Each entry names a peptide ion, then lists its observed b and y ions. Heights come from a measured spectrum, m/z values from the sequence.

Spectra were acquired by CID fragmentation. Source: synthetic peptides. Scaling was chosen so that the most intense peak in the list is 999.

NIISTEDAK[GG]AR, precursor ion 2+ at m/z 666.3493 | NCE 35
[228.134, 210] (b(2))
[246.156, 110] (y(2))
[341.218, 340] (b(3))
[428.250, 60] (b(4))
[452.728, 40] (y(7)^2)
[488.294, 140] (y(3))
[496.244, 50] (y(8)^2)
[529.298, 10] (b(5))
[543.775, 70] (b(9)^2)
[552.786, 839] (y(9)^2)
[559.331, 180] (y(4))
[609.328, 130] (y(10)^2)
[658.341, 160] (b(6))
[674.358, 220] (y(5))
[773.368, 70] (b(7))
[803.401, 220] (y(6))
[844.405, 50] (b(8))
[904.448, 280] (y(7))
[991.480, 999] (y(8))
[1086.543, 110] (b(9))
[1104.564, 549] (y(9))
[1157.580, 70] (b(10))

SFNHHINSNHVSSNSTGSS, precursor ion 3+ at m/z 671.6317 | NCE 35
[193.082, 29] (y(2))
[250.103, 59] (y(3))
[351.151, 88] (y(4))
[425.701, 29] (b(7)^2)
[438.183, 29] (y(5))
[526.239, 59] (b(9)^2)
[594.768, 264] (b(10)^2)
[623.268, 911] (b(5))
[639.258, 264] (y(7))
[644.302, 558] (b(11)^2)
[687.819, 88] (b(12)^2)
[726.290, 59] (y(8))
[731.335, 59] (b(13)^2)
[736.353, 29] (b(6))
[788.356, 264] (b(14)^2)
[825.358, 29] (y(9))
[831.872, 323] (b(15)^2)
[832.872, 646] (y(16)^2)
[882.396, 294] (b(16)^2)
[889.894, 59] (y(17)^2)
[910.907, 999] (b(17)^2)
[937.427, 59] (b(8))
[954.423, 206] (b(18)^2)

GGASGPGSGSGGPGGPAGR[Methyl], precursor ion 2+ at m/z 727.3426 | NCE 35
[246.156, 50] (y(2))
[273.119, 10] (b(4))
[330.141, 30] (b(5))
[414.246, 150] (y(4))
[427.194, 10] (b(6))
[471.267, 130] (y(5))
[484.215, 20] (b(7))
[485.739, 20] (y(12)^2)
[514.249, 10] (y(13)^2)
[528.289, 40] (y(6))
[562.776, 999] (y(14)^2)
[571.247, 60] (b(8))
[591.286, 909] (y(15)^2)
[625.342, 430] (y(7))
[628.269, 30] (b(9))
[634.803, 380] (y(16)^2)
[670.321, 190] (y(17)^2)
[682.363, 240] (y(8))
[698.832, 70] (y(18)^2)
[715.301, 50] (b(10))
[739.385, 320] (y(9))
[772.322, 30] (b(11))
[826.417, 220] (y(10))
[829.344, 60] (b(12))
[883.438, 549] (y(11))
[970.470, 160] (y(12))
[983.418, 40] (b(14))
[1027.492, 70] (y(13))
[1040.439, 50] (b(15))
[1124.544, 250] (y(14))
[1181.566, 100] (y(15))
[1208.529, 50] (b(17))
[1265.551, 30] (b(18))

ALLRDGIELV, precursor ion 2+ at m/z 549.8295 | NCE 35
[185.128, 20] (b(2))
[231.170, 100] (y(2))
[360.213, 30] (y(3))
[434.748, 210] (b(8)^2)
[454.314, 60] (b(4))
[457.769, 60] (y(8)^2)
[473.297, 20] (y(4))
[491.290, 999] (b(9)^2)
[514.311, 20] (y(9)^2)
[569.341, 20] (b(5))
[626.362, 20] (b(6))
[645.345, 30] (y(6))
[739.446, 110] (b(7))
[801.446, 30] (y(7))
[868.489, 330] (b(8))
[914.531, 40] (y(8))
[981.573, 110] (b(9))

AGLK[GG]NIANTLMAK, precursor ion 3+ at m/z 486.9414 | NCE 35
[147.113, 20] (y(1))
[175.099, 10] (y(3)^2)
[218.150, 20] (y(2))
[242.150, 60] (b(3))
[242.648, 90] (b(4)^2)
[299.669, 20] (b(5)^2)
[339.186, 80] (y(6)^2)
[349.190, 70] (y(3))
[356.211, 480] (b(6)^2)
[374.705, 100] (y(7)^2)
[391.730, 819] (b(7)^2)
[431.247, 20] (y(8)^2)
[448.751, 190] (b(8)^2)
[462.274, 160] (y(4))
[499.275, 50] (b(9)^2)
[555.817, 70] (b(10)^2)
[563.322, 140] (y(5))
[598.331, 190] (b(5))
[609.337, 160] (y(10)^2)
[621.337, 30] (b(11)^2)
[656.856, 30] (b(12)^2)
[665.879, 110] (y(11)^2)
[677.365, 999] (y(6))
[694.390, 70] (y(12)^2)
[711.415, 170] (b(6))
[748.402, 420] (y(7))
[782.452, 60] (b(7))

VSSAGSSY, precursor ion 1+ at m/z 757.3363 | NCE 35
[269.113, 30] (y(2))
[345.177, 20] (b(4))
[356.145, 50] (y(3))
[402.198, 90] (b(5))
[413.167, 60] (y(4))
[484.204, 280] (y(5))
[489.230, 200] (b(6))
[571.236, 999] (y(6))
[576.262, 260] (b(7))

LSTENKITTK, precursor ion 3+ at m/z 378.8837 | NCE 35
[201.123, 80] (b(2))
[231.650, 20] (y(4)^2)
[349.208, 50] (y(3))
[352.719, 130] (y(6)^2)
[417.240, 40] (y(7)^2)
[431.214, 20] (b(4))
[462.292, 30] (y(4))
[467.764, 789] (y(8)^2)
[511.280, 999] (y(9)^2)
[673.352, 10] (b(6))

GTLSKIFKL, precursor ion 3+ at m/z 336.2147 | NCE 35
[130.602, 68] (y(2)^2)
[159.076, 135] (b(2))
[260.197, 17] (y(2))
[368.242, 203] (y(6)^2)
[407.265, 34] (y(3))
[424.784, 999] (y(7)^2)

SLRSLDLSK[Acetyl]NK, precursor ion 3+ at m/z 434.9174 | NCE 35
[147.113, 30] (y(1))
[201.123, 140] (b(2))
[216.134, 20] (y(3)^2)
[259.650, 180] (y(4)^2)
[261.156, 160] (y(2))
[279.174, 90] (b(5)^2)
[316.192, 400] (y(5)^2)
[336.687, 430] (b(6)^2)
[357.224, 40] (b(3))
[373.706, 90] (y(6)^2)
[393.229, 460] (b(7)^2)
[431.261, 50] (y(3))
[444.257, 20] (b(4))
[518.293, 999] (y(4))
[521.798, 80] (b(9)^2)
[551.814, 390] (y(9)^2)
[557.341, 190] (b(5))
[578.820, 70] (b(10)^2)
[608.356, 40] (y(10)^2)
[631.377, 220] (y(5))
[672.367, 440] (b(6))
[746.404, 90] (y(6))
[785.452, 110] (b(7))

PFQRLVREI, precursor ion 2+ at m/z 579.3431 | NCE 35
[245.128, 129] (b(2))
[261.145, 81] (y(2))
[321.690, 48] (b(5)^2)
[371.224, 48] (b(6)^2)
[373.187, 97] (b(3))
[417.246, 145] (y(3))
[449.275, 951] (b(7)^2)
[457.283, 161] (y(7)^2)
[513.796, 999] (b(8)^2)
[516.314, 210] (y(4))
[529.288, 161] (b(4))
[530.817, 161] (y(8)^2)
[629.398, 258] (y(5))
[642.372, 97] (b(5))
[741.441, 226] (b(6))
[785.499, 16] (y(6))
[897.542, 161] (b(7))
[913.558, 32] (y(7))
[1026.584, 48] (b(8))

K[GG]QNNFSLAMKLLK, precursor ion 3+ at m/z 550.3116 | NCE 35
[187.144, 10] (y(3)^2)
[260.197, 120] (y(2))
[300.148, 20] (b(4)^2)
[316.712, 20] (y(5)^2)
[352.230, 80] (y(6)^2)
[371.204, 50] (b(2))
[373.281, 70] (y(3))
[408.772, 180] (y(7)^2)
[417.199, 60] (b(6)^2)
[452.288, 80] (y(8)^2)
[473.741, 70] (b(7)^2)
[485.247, 30] (b(3))
[501.376, 140] (y(4))
[509.259, 120] (b(8)^2)
[525.823, 160] (y(9)^2)
[582.844, 50] (y(10)^2)
[599.290, 110] (b(4))
[632.416, 240] (y(5))
[638.827, 40] (b(10)^2)
[639.866, 200] (y(11)^2)
[695.369, 999] (b(11)^2)
[703.453, 519] (y(6))
[746.358, 60] (b(5))
[751.911, 220] (b(12)^2)
[816.538, 220] (y(7))
[833.390, 90] (b(6))
[903.570, 150] (y(8))
[946.474, 20] (b(7))
[1017.511, 20] (b(8))
[1148.552, 30] (b(9))

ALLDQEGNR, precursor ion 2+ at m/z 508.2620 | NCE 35
[175.119, 40] (y(1))
[185.128, 270] (b(2))
[289.162, 50] (y(2))
[298.213, 130] (b(3))
[302.146, 30] (y(5)^2)
[346.183, 280] (y(3))
[359.659, 20] (y(6)^2)
[413.239, 160] (b(4))
[416.201, 999] (y(7)^2)
[472.743, 110] (y(8)^2)
[475.226, 260] (y(4))
[541.298, 100] (b(5))
[603.284, 240] (y(5))
[670.341, 150] (b(6))
[718.311, 779] (y(6))
[727.362, 40] (b(7))
[831.396, 739] (y(7))
[841.405, 30] (b(8))

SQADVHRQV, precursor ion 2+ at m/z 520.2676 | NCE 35
[216.098, 549] (b(2))
[246.145, 80] (y(2))
[270.156, 60] (y(4)^2)
[287.135, 170] (b(3))
[319.690, 80] (y(5)^2)
[377.204, 50] (y(6)^2)
[397.699, 50] (b(7)^2)
[402.246, 989] (y(3))
[412.722, 609] (y(7)^2)
[461.728, 839] (b(8)^2)
[476.752, 70] (y(8)^2)
[501.230, 200] (b(5))
[539.305, 999] (y(4))
[638.373, 779] (y(5))
[753.400, 490] (y(6))
[794.390, 320] (b(7))
[824.437, 869] (y(7))